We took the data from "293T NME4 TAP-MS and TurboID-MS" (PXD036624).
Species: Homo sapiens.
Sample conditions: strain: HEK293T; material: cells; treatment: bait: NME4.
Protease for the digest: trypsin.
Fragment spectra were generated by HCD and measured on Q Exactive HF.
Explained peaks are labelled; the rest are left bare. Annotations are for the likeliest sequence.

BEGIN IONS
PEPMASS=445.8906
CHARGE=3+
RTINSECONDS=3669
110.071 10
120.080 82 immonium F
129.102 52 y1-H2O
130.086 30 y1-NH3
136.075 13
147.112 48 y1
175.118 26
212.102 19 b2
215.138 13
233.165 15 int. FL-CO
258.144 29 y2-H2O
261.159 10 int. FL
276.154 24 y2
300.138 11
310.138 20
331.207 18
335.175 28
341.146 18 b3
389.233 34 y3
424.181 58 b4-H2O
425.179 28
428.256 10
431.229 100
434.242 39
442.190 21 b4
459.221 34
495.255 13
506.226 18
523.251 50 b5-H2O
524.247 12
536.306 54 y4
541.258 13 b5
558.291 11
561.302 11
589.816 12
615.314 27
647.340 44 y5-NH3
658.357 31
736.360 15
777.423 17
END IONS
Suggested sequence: NPETVMQFLEK
Certainty: secure, 99%
Monoisotopic mass: 1334.6540 Da
Explained intensity: 54%
Backbone bonds with an ion: 8 of 10
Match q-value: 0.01
Species: Homo sapiens